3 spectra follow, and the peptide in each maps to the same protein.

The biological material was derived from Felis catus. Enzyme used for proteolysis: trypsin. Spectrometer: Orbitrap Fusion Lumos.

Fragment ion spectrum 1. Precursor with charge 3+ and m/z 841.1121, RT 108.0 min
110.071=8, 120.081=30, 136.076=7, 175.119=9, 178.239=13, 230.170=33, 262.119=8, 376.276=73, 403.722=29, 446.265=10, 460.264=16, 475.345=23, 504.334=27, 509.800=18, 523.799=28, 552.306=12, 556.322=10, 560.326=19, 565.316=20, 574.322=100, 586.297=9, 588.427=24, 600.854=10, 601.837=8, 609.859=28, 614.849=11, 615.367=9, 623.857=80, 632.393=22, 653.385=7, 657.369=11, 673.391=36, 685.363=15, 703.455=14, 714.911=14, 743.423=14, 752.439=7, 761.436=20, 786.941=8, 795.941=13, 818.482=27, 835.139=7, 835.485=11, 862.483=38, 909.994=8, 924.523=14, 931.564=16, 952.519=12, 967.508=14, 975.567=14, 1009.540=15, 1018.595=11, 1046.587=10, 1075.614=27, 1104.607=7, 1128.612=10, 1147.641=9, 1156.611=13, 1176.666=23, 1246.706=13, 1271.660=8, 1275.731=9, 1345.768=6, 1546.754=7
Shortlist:
  ASLQREPGLGFNFELTEQQK(+229.16) [0.99]
Identified fragments:
110.071=8 = unassigned, 120.081=30 = imm F, 136.076=7 = unassigned, 175.119=9 = unassigned, 178.239=13 = unassigned, 230.170=33 = tag ion, 262.119=8 = unassigned, 376.276=73 = y1, 403.722=29 = unassigned, 446.265=10 = unassigned, 460.264=16 = unassigned, 475.345=23 = unassigned, 504.334=27 = y2, 509.800=18 = unassigned, 523.799=28 = unassigned, 552.306=12 = unassigned, 556.322=10 = b5, 560.326=19 = unassigned, 565.316=20 = unassigned, 574.322=100 = unassigned, 586.297=9 = int. PGLGFN, 588.427=24 = unassigned, 600.854=10 = unassigned, 601.837=8 = unassigned, 609.859=28 = unassigned, 614.849=11 = unassigned, 615.367=9 = y3-NH3, 623.857=80 = unassigned, 632.393=22 = y3, 653.385=7 = unassigned, 657.369=11 = a6, 673.391=36 = unassigned, 685.363=15 = b6, 703.455=14 = unassigned, 714.911=14 = unassigned, 743.423=14 = y4-H2O, 752.439=7 = unassigned, 761.436=20 = y4, 786.941=8 = unassigned, 795.941=13 = unassigned, 818.482=27 = unassigned, 835.139=7 = unassigned, 835.485=11 = unassigned, 862.483=38 = y5, 909.994=8 = unassigned, 924.523=14 = a9, 931.564=16 = unassigned, 952.519=12 = b9, 967.508=14 = unassigned, 975.567=14 = y6, 1009.540=15 = b10, 1018.595=11 = unassigned, 1046.587=10 = unassigned, 1075.614=27 = unassigned, 1104.607=7 = y7, 1128.612=10 = a11, 1147.641=9 = unassigned, 1156.611=13 = b11, 1176.666=23 = unassigned, 1246.706=13 = unassigned, 1271.660=8 = unassigned, 1275.731=9 = unassigned, 1345.768=6 = unassigned, 1546.754=7 = b14

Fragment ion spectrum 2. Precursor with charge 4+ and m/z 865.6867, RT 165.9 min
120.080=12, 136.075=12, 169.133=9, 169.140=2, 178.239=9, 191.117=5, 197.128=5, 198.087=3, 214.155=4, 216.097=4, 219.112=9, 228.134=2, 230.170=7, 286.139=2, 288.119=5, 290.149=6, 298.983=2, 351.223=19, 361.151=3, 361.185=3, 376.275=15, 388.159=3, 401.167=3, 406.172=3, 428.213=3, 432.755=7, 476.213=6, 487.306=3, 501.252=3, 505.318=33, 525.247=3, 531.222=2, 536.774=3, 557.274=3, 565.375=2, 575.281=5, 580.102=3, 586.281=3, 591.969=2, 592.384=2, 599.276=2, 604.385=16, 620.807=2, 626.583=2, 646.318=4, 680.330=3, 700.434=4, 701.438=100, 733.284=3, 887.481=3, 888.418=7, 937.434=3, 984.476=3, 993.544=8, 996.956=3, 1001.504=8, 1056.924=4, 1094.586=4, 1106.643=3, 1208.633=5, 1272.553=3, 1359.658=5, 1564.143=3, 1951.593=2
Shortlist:
  AFAADVANQLATDAVQIFGGSGFNTEYPVEK(+229.16) [0.99]
Identified fragments:
120.080=12 = imm F, 136.075=12 = imm Y, 169.133=9 = int. PV-CO, 169.140=2 = unassigned, 178.239=9 = unassigned, 191.117=5 = a2, 197.128=5 = int. PV, 198.087=3 = int. NT-H2O, 214.155=4 = unassigned, 216.097=4 = int. NT, 219.112=9 = b2, 228.134=2 = int. VQ, 230.170=7 = tag ion, 286.139=2 = int. ADV, 288.119=5 = int. ATD, 290.149=6 = b3, 298.983=2 = unassigned, 351.223=19 = y4++, 361.151=3 = unassigned, 361.185=3 = b4, 376.275=15 = y1, 388.159=3 = unassigned, 401.167=3 = unassigned, 406.172=3 = int. SGFN, 428.213=3 = unassigned, 432.755=7 = y5++, 476.213=6 = b5, 487.306=3 = y2-H2O, 501.252=3 = unassigned, 505.318=33 = y2, 525.247=3 = unassigned, 531.222=2 = unassigned, 536.774=3 = unassigned, 557.274=3 = b6-H2O, 565.375=2 = unassigned, 575.281=5 = b6, 580.102=3 = unassigned, 586.281=3 = unassigned, 591.969=2 = unassigned, 592.384=2 = unassigned, 599.276=2 = unassigned, 604.385=16 = y3, 620.807=2 = unassigned, 626.583=2 = unassigned, 646.318=4 = b7, 680.330=3 = unassigned, 700.434=4 = unassigned, 701.438=100 = y4, 733.284=3 = unassigned, 887.481=3 = unassigned, 888.418=7 = b9, 937.434=3 = unassigned, 984.476=3 = b10-NH3, 993.544=8 = y6, 996.956=3 = unassigned, 1001.504=8 = b10, 1056.924=4 = unassigned, 1094.586=4 = y7, 1106.643=3 = unassigned, 1208.633=5 = y8, 1272.553=3 = unassigned, 1359.658=5 = b14, 1564.143=3 = unassigned, 1951.593=2 = unassigned

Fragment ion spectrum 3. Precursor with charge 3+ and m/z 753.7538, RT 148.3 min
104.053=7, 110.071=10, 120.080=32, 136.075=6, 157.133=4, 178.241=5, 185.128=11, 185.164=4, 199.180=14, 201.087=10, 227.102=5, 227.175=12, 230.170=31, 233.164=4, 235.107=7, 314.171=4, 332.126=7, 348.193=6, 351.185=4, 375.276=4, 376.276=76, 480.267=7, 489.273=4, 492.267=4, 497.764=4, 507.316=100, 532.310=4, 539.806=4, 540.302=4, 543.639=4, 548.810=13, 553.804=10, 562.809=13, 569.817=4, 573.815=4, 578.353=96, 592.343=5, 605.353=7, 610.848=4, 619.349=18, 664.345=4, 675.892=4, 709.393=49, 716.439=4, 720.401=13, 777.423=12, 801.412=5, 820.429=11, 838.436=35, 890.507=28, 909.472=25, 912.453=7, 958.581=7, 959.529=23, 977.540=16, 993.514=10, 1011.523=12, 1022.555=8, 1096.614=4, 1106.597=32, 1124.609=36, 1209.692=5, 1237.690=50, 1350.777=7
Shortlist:
  LLVEHQGISFLLAEMAMK(+229.16) [0.99]
Identified fragments:
104.053=7 = imm M, 110.071=10 = imm H, 120.080=32 = imm F, 136.075=6 = unassigned, 157.133=4 = int. LA-CO, 178.241=5 = unassigned, 185.128=11 = int. LA, 185.164=4 = unassigned, 199.180=14 = a2, 201.087=10 = int. AE, 227.102=5 = unassigned, 227.175=12 = b2, 230.170=31 = tag ion, 233.164=4 = unassigned, 235.107=7 = int. SF, 314.171=4 = int. LAE, 332.126=7 = int. AEM, 348.193=6 = int. ISF, 351.185=4 = unassigned, 375.276=4 = unassigned, 376.276=76 = y1, 480.267=7 = b9-H2O++, 489.273=4 = b9++, 492.267=4 = unassigned, 497.764=4 = unassigned, 507.316=100 = y2, 532.310=4 = unassigned, 539.806=4 = unassigned, 540.302=4 = unassigned, 543.639=4 = unassigned, 548.810=13 = unassigned, 553.804=10 = b10-H2O++, 562.809=13 = b10++, 569.817=4 = unassigned, 573.815=4 = unassigned, 578.353=96 = y3, 592.343=5 = b5, 605.353=7 = unassigned, 610.848=4 = unassigned, 619.349=18 = b11++, 664.345=4 = unassigned, 675.892=4 = b12++, 709.393=49 = y4, 716.439=4 = unassigned, 720.401=13 = b6, 777.423=12 = b7, 801.412=5 = unassigned, 820.429=11 = y5-H2O, 838.436=35 = y5, 890.507=28 = b8, 909.472=25 = y6, 912.453=7 = unassigned, 958.581=7 = unassigned, 959.529=23 = b9-H2O, 977.540=16 = b9, 993.514=10 = unassigned, 1011.523=12 = unassigned, 1022.555=8 = y7, 1096.614=4 = a10, 1106.597=32 = b10-H2O, 1124.609=36 = b10, 1209.692=5 = a11, 1237.690=50 = b11, 1350.777=7 = b12

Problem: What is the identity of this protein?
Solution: Medium-chain specific acyl-CoA dehydrogenase, mitochondrial (ALDH1A3, A0ABI7Y1A1).

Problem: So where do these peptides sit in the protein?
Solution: ASLQREPGLGFNFELTEQQK (87-106), LLVEHQGISFLLAEMAMK (372-389), AFAADVANQLATDAVQIFGGSGFNTEYPVEK (419-449).

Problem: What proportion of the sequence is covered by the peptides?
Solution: That is 69 of 481 residues, so 14%.